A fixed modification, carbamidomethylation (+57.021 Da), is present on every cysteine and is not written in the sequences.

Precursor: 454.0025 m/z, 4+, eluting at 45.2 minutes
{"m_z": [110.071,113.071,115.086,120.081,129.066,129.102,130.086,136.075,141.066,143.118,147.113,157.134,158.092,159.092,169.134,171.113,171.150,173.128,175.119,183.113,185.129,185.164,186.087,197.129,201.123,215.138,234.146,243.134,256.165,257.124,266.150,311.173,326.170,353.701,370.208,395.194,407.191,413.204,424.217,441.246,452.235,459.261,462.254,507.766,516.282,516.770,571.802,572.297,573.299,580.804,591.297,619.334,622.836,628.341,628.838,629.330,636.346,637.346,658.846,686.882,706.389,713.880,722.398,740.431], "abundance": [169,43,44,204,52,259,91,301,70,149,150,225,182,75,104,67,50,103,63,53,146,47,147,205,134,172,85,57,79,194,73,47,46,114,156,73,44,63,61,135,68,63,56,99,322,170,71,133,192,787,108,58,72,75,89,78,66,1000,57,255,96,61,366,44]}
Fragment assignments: y1 at 147.113, y7++ at 459.261, y8++ at 516.282, y9++ at 580.804, y10++ at 637.346, y11++ at 686.882, y12++ at 722.398, b2 at 186.087, b3 at 257.124, b4 at 370.208, b5 at 441.246, y1-H2O at 129.102, y1-NH3 at 130.086, y8-NH3++ at 507.766, y9-H2O++ at 571.802, y9-NH3++ at 572.297, y10-H2O++ at 628.341, y10-NH3++ at 628.838, y12-NH3++ at 713.880, b5-NH3 at 424.217, a2 at 158.092, int AV-CO at 143.118, int AI-CO at 157.134, int AV at 171.113, int TV-CO at 173.128, int TV-H2O at 183.113, int AI at 185.129, int TV at 201.123, int LE-CO at 215.138, int LE at 243.134, int AAI at 256.165
Possible peptides: {"NAAIAVLENTVREREK": 0.99}
Elemental formula: C76H133N25O26
Monoisotopic mass: 1811.9854 Da
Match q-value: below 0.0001
Neutral mass: 1811.981 Da

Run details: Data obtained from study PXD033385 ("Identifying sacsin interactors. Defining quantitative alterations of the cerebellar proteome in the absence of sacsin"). The study covers Homo sapiens and Mus musculus. Protein cleavage by trypsin. Spectra were acquired by HCD fragmentation.